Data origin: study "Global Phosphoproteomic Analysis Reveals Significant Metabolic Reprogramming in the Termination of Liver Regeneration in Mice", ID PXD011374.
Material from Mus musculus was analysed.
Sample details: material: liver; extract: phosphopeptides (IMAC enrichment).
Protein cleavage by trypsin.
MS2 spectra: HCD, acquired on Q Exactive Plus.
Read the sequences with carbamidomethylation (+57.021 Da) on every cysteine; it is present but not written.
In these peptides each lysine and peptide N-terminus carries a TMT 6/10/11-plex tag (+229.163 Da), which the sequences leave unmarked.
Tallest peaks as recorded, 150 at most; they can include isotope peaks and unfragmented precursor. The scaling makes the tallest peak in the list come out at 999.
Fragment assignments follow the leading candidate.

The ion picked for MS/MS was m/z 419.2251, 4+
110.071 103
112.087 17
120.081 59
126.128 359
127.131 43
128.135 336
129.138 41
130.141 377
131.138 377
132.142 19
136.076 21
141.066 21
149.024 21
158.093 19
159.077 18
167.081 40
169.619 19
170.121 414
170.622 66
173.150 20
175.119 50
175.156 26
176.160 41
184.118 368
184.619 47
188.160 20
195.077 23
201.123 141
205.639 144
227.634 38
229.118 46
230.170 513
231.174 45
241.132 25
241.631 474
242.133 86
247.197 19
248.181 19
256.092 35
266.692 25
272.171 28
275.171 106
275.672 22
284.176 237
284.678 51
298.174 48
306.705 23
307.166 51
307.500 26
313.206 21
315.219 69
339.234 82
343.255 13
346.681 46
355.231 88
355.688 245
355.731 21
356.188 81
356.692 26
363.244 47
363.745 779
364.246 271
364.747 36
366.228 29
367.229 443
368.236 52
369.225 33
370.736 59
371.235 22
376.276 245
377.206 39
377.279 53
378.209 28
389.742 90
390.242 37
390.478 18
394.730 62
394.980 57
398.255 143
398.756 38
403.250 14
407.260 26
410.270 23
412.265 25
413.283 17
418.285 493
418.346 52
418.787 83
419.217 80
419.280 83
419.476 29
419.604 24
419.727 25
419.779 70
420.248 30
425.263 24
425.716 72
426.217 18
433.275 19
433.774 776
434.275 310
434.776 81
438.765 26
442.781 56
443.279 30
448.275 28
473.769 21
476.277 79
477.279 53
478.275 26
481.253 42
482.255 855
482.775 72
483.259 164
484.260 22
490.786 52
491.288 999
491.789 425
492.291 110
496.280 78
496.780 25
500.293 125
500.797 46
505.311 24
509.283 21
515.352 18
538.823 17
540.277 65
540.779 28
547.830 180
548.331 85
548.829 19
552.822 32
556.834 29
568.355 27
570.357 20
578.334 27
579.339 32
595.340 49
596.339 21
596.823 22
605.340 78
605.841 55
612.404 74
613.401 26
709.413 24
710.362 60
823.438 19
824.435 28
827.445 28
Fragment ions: 376.28 is y1 +K; 266.69 is y2++ +R; 315.22 is y3++ +P; 363.75 is y4++ +P; 540.28 is y7++ +DAS[Phospho]; 596.82 is y8++ +L; 367.23 is b1 +H; 184.12 is b1++; 482.26 is b2 +D; 241.63 is b2++; 595.34 is b3 +L; 298.17 is b3++; 710.36 is b4 +D; 355.69 is b4++; 515.35 is y2-NH3; 612.40 is y3-NH3; 306.71 is y3-NH3++; 355.23 is y4-NH3++; 398.26 is y5-H3PO4++; 433.77 is y6-H3PO4++; 491.29 is y7-H3PO4++; 547.83 is y8-H3PO4++; 605.34 is y9-H3PO4++; 346.68 is b4-H2O++; 425.72 is b6-H3PO4++; 339.23 is a1; 394.73 is parent-H3PO4++++; 201.12 is DL-CO internal; 229.12 is DL internal; 110.07 is imm. H; 112.09 is imm. R-NH3; 230.17 is intact tag; 126.13 is reporter ion; 127.13 is reporter ion; 128.14 is reporter ion; 129.14 is reporter ion; 130.14 is reporter ion; 131.14 is reporter ion; 132.14 is reporter ion 13C; 184.62 is b1++ 13C; 231.17 is intact tag 13C; 242.13 is b2++ 13C; 355.73 is y4-NH3++ 13C; 356.19 is b4++ 13C; 356.69 is b4++ 13C2; 364.25 is y4++ 13C; 364.75 is y4++ 13C2; 368.24 is b1 13C; 377.28 is y1 13C; 394.98 is parent-H3PO4++++ 13C; 398.76 is y5-H3PO4++ 13C; 426.22 is b6-H3PO4++ 13C; 434.28 is y6-H3PO4++ 13C; 434.78 is y6-H3PO4++ 13C2; 483.26 is b2 13C; 484.26 is b2 13C2; 491.79 is y7-H3PO4++ 13C; 492.29 is y7-H3PO4++ 13C2; 540.78 is y7++ 13C; 548.33 is y8-H3PO4++ 13C; 548.83 is y8-H3PO4++ 13C2; 596.34 is b3 13C; 605.84 is y9-H3PO4++ 13C
Candidates:
#1 HDLDAS[Phospho]PPRK (99%)
PTMs: phosphorylation on S6; Elemental formula: C64[13C]8H119N18[15N]2O23P; Calculated mass: 1672.8704 Da; Bonds covered: 8 of 9; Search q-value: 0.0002